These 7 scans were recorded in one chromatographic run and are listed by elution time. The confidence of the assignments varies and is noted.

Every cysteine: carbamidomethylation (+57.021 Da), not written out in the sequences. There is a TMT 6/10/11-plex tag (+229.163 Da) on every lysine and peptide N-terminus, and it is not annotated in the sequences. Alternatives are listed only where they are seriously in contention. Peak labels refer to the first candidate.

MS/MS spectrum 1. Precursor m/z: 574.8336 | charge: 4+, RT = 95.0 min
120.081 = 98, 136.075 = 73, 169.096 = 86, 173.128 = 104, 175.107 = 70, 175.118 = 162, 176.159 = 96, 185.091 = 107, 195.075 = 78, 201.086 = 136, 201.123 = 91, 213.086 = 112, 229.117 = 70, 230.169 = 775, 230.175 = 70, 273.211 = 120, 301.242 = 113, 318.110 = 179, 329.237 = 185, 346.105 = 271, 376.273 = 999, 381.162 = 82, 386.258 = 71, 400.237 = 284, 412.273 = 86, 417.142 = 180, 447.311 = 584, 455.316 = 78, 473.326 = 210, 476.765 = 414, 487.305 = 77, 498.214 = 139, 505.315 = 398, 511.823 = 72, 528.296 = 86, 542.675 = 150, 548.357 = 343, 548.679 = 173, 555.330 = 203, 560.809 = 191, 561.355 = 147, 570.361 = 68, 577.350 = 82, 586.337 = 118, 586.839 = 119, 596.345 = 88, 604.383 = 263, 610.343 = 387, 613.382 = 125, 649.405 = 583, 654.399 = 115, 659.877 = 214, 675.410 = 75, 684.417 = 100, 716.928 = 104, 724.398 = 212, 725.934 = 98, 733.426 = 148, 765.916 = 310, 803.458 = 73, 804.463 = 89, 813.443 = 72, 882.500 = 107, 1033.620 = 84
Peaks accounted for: {"376.273": "y1", "447.311": "y2", "548.357": "y3", "649.405": "y4", "498.214": "b2", "476.765": "b4^2", "560.809": "b6^2", "610.343": "b7^2", "659.877": "b8^2", "724.398": "b9^2", "400.237": "b2-H3PO4", "511.823": "b6-H3PO4^2", "561.355": "b7-H3PO4^2", "675.410": "b9-H3PO4^2", "725.934": "b10-H3PO4^2", "765.916": "b10-H2O^2", "169.096": "internal-PA", "173.128": "internal-TV-CO", "201.123": "internal-TV", "229.117": "internal-VE", "455.316": "internal-PK", "230.169": "intact tag"}
Proposed peptide: TS[+79.9663]PKPAVVETVTTAK, more likely than not; else T[+79.9663]SPKPAVVETVTTAK, less likely
The site of the modification is ambiguous.

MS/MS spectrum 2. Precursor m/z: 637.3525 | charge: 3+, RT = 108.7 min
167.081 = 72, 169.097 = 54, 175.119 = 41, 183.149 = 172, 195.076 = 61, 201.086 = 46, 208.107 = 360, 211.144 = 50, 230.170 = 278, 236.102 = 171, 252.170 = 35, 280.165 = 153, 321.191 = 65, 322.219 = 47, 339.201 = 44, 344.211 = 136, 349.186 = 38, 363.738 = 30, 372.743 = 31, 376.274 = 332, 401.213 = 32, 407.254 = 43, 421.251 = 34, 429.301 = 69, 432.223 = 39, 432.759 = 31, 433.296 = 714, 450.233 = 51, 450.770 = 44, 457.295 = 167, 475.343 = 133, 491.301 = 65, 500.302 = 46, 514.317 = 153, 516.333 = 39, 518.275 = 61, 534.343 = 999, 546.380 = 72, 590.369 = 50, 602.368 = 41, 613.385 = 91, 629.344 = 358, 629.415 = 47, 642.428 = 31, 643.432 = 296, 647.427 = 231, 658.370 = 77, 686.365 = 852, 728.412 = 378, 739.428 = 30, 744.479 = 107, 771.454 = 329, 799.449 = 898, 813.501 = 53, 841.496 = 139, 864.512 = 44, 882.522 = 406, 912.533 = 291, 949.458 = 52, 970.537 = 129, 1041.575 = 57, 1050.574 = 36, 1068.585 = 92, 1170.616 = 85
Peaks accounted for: {"376.274": "y1", "433.296": "y2", "534.343": "y3", "647.427": "y4", "744.479": "y5", "372.743": "y5^2", "344.211": "b1", "457.295": "b2", "514.317": "b3", "629.344": "b4", "686.365": "b5", "799.449": "b6", "912.533": "b7", "516.333": "y3-H2O", "629.415": "y4-H2O", "363.738": "y5-H2O^2", "813.501": "y6-H2O", "407.254": "y6-H2O^2", "450.770": "y7-H3PO4^2", "1068.585": "b9-H3PO4", "429.301": "a2", "658.370": "a5", "771.454": "a6", "183.149": "internal-PL-CO", "211.144": "internal-PL", "230.170": "intact tag"}
Proposed peptide: NIGN[+0.9840]GIIS[+79.9663]SPLTGK, highly likely
Calculated monoisotopic mass: 1909.0327 Da
Mass error: +1.5 ppm
Bonds covered: 12 of 13
Order not shown by the fragments: S8-S9

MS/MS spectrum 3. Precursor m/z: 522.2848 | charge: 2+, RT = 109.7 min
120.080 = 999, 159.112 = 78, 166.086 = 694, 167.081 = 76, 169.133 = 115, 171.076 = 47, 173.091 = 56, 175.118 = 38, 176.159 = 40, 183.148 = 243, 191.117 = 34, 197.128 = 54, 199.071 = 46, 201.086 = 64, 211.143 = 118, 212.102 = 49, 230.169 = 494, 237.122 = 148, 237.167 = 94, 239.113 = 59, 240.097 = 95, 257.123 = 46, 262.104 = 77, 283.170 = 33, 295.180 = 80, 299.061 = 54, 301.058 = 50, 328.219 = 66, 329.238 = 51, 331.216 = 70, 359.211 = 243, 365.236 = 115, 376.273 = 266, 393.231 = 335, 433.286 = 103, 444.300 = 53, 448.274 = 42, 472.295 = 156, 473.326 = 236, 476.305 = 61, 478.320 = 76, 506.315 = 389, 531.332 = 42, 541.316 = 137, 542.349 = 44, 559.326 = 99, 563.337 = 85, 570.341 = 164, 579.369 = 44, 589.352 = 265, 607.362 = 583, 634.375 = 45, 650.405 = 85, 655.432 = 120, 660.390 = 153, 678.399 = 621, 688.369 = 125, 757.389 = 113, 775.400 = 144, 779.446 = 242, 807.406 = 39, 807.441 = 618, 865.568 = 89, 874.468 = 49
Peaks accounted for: {"166.086": "y1", "237.122": "y2", "393.231": "b1", "506.315": "b2", "607.362": "b3", "678.399": "b4", "807.441": "b5", "589.352": "b3-H2O", "660.390": "b4-H2O", "365.236": "a1", "478.320": "a2", "579.369": "a3", "650.405": "a4", "779.446": "a5", "173.091": "internal-TA", "201.086": "internal-AE", "120.080": "imm. F", "230.169": "intact tag"}
Proposed peptide: YLTAEAF, almost certain
Calculated monoisotopic mass: 1042.5538 Da
Mass error: +1.2 ppm
Bonds covered: 6 of 6
Order not shown by the fragments: none

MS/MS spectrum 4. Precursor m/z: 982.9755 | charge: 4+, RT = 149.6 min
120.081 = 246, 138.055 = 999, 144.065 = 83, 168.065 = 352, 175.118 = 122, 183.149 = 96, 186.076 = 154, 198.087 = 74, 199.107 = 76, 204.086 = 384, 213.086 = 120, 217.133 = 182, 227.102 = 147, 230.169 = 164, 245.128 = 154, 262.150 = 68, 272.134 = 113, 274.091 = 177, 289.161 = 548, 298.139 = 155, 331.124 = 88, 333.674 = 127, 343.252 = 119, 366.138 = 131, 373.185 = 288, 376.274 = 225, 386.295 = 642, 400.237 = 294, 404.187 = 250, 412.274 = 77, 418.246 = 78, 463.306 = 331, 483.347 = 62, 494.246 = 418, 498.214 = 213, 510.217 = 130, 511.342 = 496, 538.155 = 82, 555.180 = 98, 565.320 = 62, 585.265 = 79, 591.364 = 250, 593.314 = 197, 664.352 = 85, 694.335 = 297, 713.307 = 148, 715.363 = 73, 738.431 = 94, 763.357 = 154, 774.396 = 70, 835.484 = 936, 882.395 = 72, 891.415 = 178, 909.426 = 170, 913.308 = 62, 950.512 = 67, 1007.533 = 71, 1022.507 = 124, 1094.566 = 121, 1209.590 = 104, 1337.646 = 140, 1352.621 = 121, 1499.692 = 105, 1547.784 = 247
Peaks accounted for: {"376.274": "y1", "463.306": "y2", "591.364": "y3", "738.431": "y4", "835.484": "y5", "418.246": "y5^2", "950.512": "y6", "1007.533": "y7", "1094.566": "y8", "1209.590": "y9", "1337.646": "y11", "1547.784": "y13", "774.396": "y13^2", "498.214": "b2", "694.335": "b4", "909.426": "b6", "1022.507": "b7", "1352.621": "b11", "1499.692": "b12", "400.237": "b2-H3PO4", "763.357": "b5-H2O", "891.415": "b6-H2O", "298.139": "internal-PEA", "331.124": "internal-GSAD", "373.185": "internal-PFQ", "510.217": "internal-PEAPD", "585.265": "internal-PDPFQ", "120.081": "imm. F", "230.169": "intact tag"}
Proposed peptide: ST[+79.9663]PVSQLGSADFPEAPDPFQPLGADSGDPFQSK isolated at M+1, more likely than not; else S[+79.9663]TPVSQLGSADFPEAPDPFQPLGADSGDPFQSK isolated at M+1, less likely
The site of the modification is ambiguous.

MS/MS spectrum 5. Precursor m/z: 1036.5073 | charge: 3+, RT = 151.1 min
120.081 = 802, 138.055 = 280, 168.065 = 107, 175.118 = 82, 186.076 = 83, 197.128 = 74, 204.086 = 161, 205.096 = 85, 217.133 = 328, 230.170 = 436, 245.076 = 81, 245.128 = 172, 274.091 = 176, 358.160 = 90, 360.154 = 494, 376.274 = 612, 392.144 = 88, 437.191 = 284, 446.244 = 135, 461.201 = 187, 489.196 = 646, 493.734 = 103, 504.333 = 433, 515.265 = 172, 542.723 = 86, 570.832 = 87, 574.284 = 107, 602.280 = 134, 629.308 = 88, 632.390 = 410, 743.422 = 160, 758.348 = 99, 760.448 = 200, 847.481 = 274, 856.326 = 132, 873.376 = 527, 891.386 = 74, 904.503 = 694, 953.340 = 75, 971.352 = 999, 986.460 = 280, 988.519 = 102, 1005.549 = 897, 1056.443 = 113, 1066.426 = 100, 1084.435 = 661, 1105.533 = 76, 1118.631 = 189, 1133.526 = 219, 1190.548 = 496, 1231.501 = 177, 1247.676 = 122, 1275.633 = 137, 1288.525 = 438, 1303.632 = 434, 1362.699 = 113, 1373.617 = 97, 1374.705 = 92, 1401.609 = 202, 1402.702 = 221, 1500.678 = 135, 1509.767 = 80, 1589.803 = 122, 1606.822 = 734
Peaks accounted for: {"376.274": "y1", "504.333": "y2", "632.390": "y3", "760.448": "y4", "847.481": "y5", "904.503": "y6", "1005.549": "y7", "1118.631": "y8", "1247.676": "y9", "1362.699": "y10", "1509.767": "y11", "1606.822": "y12", "446.244": "b2", "856.326": "b5", "971.352": "b6", "1084.435": "b7", "1231.501": "b8", "1288.525": "b9", "1401.609": "b10", "1500.678": "b11", "743.422": "y4-NH3", "988.519": "y7-NH3", "1589.803": "y12-NH3", "515.265": "b3-H3PO4", "629.308": "b4-H3PO4", "758.348": "b5-H3PO4", "873.376": "b6-H3PO4", "953.340": "b6-H2O", "986.460": "b7-H3PO4", "1066.426": "b7-H2O", "1133.526": "b8-H3PO4", "1190.548": "b9-H3PO4", "1303.632": "b10-H3PO4", "1402.702": "b11-H3PO4", "1056.443": "a7", "1373.617": "a10", "197.128": "internal-VP", "205.096": "internal-FG", "217.133": "internal-PF-CO", "245.076": "internal-ED", "245.128": "internal-PF", "358.160": "internal-EDL", "360.154": "internal-PFD", "392.144": "internal-FDE", "489.196": "internal-PFDE", "602.280": "internal-PFDEI", "120.081": "imm. F", "230.170": "intact tag"}
Proposed peptide: SES[+79.9663]NEDLFGLVPFDEITGSQQQK isolated at M+1, highly likely
Calculated monoisotopic mass: 3105.4949 Da
Bonds covered: 19 of 22
Order not shown by the fragments: S1-E2, S3-E5

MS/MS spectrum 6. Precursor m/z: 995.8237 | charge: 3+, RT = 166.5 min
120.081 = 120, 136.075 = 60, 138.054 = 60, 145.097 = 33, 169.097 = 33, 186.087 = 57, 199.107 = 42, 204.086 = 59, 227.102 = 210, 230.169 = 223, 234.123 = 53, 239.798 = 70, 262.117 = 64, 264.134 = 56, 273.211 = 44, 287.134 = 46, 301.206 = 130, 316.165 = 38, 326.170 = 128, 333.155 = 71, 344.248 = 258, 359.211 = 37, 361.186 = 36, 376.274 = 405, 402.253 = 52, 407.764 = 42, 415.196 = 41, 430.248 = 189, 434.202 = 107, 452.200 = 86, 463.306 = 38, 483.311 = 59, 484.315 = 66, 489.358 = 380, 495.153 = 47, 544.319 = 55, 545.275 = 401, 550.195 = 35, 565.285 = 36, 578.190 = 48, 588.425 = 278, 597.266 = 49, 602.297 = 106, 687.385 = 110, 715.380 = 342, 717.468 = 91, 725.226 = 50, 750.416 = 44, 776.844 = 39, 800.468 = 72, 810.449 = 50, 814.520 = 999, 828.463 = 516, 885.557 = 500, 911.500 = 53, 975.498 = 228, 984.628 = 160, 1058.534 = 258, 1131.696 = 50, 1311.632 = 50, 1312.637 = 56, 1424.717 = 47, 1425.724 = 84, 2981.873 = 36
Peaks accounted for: {"376.274": "y1", "489.358": "y2", "588.425": "y3", "717.468": "y4", "814.520": "y5", "407.764": "y5^2", "885.557": "y6", "984.628": "y7", "1131.696": "y8", "301.206": "b1", "273.211": "a1", "326.170": "internal-PEV", "333.155": "internal-ANF", "361.186": "internal-NFV", "120.081": "imm. F", "136.075": "imm. Y", "230.169": "intact tag"}
Proposed peptide: AGNGLLMT[+79.9663]PCYT[+79.9663]ANFVAPEVLK isolated at M+1, about even; else AGNGLLMT[+79.9663]PCY[+79.9663]TANFVAPEVLK isolated at M+1, about even
The site of the modification is ambiguous.

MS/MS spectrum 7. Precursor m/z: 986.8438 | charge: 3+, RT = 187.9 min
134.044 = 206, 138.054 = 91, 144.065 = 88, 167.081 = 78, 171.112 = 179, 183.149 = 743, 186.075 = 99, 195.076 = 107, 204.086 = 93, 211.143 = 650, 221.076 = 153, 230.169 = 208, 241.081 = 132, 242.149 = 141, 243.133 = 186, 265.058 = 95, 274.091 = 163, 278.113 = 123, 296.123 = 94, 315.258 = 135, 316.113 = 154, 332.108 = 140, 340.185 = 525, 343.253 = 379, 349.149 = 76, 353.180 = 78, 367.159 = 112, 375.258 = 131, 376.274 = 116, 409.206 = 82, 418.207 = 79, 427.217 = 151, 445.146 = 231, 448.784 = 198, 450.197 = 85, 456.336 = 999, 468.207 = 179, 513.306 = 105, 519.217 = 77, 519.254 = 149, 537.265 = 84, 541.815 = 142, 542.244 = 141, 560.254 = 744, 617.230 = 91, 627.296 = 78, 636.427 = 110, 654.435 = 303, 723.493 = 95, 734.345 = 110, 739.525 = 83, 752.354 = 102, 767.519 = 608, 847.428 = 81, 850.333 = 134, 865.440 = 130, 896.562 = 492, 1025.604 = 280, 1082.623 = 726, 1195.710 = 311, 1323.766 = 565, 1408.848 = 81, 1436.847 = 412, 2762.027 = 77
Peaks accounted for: {"134.044": "y1", "221.076": "y2", "560.254": "y5", "343.253": "b1", "456.336": "b2", "654.435": "b4", "767.519": "b5", "896.562": "b6", "1025.604": "b7", "1082.623": "b8", "1195.710": "b9", "1323.766": "b10", "1436.847": "b11", "332.108": "y3-H2O", "542.244": "y5-H2O", "636.427": "b4-H2O", "315.258": "a1", "739.525": "a5", "1408.848": "a11", "171.112": "internal-GL", "183.149": "internal-IP-CO", "211.143": "internal-IP", "242.149": "internal-LQ", "243.133": "internal-LE", "265.058": "internal-PS[+79.9663]", "316.113": "internal-EEG", "340.185": "internal-PLE", "427.217": "internal-PLES", "627.296": "internal-PTLEEG", "230.169": "intact tag"}
Proposed peptide: IIPTLEEGLQLPS[+79.9663]PTATSQLPLESD, more likely than not; else IIPTLEEGLQLPSPTATS[+79.9663]QLPLESD, less likely; else IIPTLEEGLQLPSPT[+79.9663]ATSQLPLESD, less likely; else IIPTLEEGLQLPSPTAT[+79.9663]SQLPLESD, less likely
The site of the modification is ambiguous.

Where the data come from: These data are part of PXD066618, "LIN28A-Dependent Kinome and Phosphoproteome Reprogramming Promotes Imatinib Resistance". The sample derives from Homo sapiens. The study compares the proteome and phosphoproteome of the K562 chronic myeloid leukemia cell line with an imatinib-resistant derivative (ImR), cultured with or without imatinib, to find mediators of tyrosine kinase inhibitor resistance. Further TMT plexes compare ImR cells with LIN28A shRNA knockdown against scrambled control, and K562 cells overexpressing LIN28A against empty vector. Each run is a high-pH fraction of one multiplexed TMT-11plex pool, so conditions are mixed within each run. The sample: material: cells; medium: IMDM with GlutaMAX and 10% fetal bovine serum; extract: pSer/pThr phosphopeptides (Ti4+-IMAC). The protease used was trypsin. The spectra come from Q Exactive Plus, and fragmentation was by HCD.